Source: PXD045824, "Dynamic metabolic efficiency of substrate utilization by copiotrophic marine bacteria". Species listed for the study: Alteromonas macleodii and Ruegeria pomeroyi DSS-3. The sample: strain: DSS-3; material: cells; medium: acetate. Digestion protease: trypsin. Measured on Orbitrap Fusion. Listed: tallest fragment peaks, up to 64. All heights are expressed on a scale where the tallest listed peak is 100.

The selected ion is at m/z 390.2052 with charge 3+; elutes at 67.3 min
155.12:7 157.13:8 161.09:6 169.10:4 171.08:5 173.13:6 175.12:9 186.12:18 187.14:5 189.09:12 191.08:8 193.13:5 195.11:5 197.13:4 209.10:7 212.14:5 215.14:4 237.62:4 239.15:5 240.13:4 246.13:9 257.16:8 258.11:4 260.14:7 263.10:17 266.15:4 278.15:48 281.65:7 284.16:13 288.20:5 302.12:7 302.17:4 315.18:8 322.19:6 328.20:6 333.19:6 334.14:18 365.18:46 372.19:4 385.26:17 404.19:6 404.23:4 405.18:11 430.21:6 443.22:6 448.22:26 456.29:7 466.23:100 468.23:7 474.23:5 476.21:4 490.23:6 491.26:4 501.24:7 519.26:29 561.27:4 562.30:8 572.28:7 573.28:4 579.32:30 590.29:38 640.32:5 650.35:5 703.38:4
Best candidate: GKFDAAITSMK
Estimated confidence: very strong, 99%
Mods: none
Theoretical neutral mass: 1167.5958 Da
Precursor mass error: -1.7 ppm
Matched intensity: 71%
Bond coverage: 8 of 10
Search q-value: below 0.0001
From protein: His/Glu/Gln/Arg/opine family ABC transporter, periplasmic His/Glu/Gln/Arg/opine family-binding protein (SPO1306, Q5LTV6)
Residues: 239-249
Protein's organism: Ruegeria pomeroyi
Observed mass: 1167.594 Da
Residues the ladder does not order: G1-K2, M10-K11
Peak annotations: y4 = 466.23, y2 = 278.15, y3 = 365.18, b6 = 590.29, y5 = 579.32, b5 = 519.26, b4 = 448.22, FDA internal = 334.14, b2 = 186.12, FD internal = 263.10, ITS-H2O internal = 284.16, TS internal = 189.09, FDAA internal = 405.18, a6 = 562.30, b3-H2O = 315.18, y2-H2O = 260.14, b6-H2O = 572.28, b5-H2O = 501.24, TS-CO internal = 161.09, b3 = 333.19, b4-H2O = 430.21, IT-CO internal = 187.14, y6 = 650.35, TS-H2O internal = 171.08, IT-H2O internal = 197.13, b2-NH3 = 169.10, IT internal = 215.14, a5 = 491.26, ITS internal = 302.17, b7 = 703.38, DAA internal = 258.11